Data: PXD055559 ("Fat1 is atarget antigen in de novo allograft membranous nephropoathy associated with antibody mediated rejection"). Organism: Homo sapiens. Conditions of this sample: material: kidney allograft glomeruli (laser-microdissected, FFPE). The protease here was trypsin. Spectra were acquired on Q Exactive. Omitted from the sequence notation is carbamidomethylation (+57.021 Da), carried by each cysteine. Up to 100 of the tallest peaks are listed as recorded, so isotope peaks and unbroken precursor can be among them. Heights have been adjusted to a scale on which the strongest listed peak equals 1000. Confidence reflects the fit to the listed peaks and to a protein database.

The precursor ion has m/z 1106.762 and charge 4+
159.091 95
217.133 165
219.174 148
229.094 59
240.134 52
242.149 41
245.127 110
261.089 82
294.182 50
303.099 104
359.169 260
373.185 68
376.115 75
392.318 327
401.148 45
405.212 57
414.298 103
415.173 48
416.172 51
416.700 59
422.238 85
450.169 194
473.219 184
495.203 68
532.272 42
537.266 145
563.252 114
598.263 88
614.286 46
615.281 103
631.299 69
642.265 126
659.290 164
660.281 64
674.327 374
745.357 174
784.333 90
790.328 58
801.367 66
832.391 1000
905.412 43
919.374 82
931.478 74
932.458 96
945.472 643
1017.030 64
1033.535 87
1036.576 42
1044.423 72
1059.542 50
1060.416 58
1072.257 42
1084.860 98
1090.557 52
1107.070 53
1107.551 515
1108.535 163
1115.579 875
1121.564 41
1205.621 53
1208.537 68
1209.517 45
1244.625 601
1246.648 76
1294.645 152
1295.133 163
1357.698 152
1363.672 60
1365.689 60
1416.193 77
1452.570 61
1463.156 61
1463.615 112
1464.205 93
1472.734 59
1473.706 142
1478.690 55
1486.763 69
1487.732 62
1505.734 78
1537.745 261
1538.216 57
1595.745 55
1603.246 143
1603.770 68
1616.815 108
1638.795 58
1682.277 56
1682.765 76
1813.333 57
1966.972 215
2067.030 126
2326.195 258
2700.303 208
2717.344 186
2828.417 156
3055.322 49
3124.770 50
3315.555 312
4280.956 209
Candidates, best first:
1. AAPFNNWMESAMEDLQ(deam)DM(ox)FIVHTIEEIEGLISAHDQFK, 75%
2. AAPFNNWMESAMEDLQDM(ox)FIVHTIEEIEGLISAHDQFK with an M+1 precursor, 10%
3. none of these, 15%
Protein match: Alpha-actinin-4 (ACTN4, O43707) | Location: 537-574 | Observed mass: 4423.019 Da
Annotation, taking the likeliest candidate: 159.091 [imm(W)]; 217.133 [int(PF-CO)]; 229.094 [int(NN)]; 240.134 [b3]; 245.127 [int(PF)]; 261.089 [int(ME)]; 294.182 [y2]; 359.169 [int(PFN)]; 373.185 [y6^2]; 376.115 [int(MED)]; 405.212 [y3-NH3]; 415.173 [int(NNW)]; 416.700 [y7^2]; 422.238 [y3]; 537.266 [y4]; 598.263 [b6-NH3]; 615.281 [b6]; 659.290 [int(PFNNW)]; 674.327 [y5]; 745.357 [y6]; 784.333 [b7-NH3]; 790.328 [int(PFNNWM)]; 801.367 [b7]; 832.391 [y7]; 945.472 [y8]; 1033.535 [y18^2]; 1044.423 [b9-NH3]; 1115.579 [y10]; 1208.537 [y31^3]; 1244.625 [y11]; 1294.645 [y22^2]; 1357.698 [y12]; 1464.205 [y25-H2O^2]; 1486.763 [y13]; 1505.734 [y26-CH4SO^2]; 1537.745 [y26^2]; 1603.246 [y27^2]; 1638.795 [y28^2]; 1682.277 [y29^2]; 1682.765 [y29^2+i]; 1966.972 [y17]; 2326.195 [y20]; 2700.303 [y23-NH3]; 2717.344 [y23]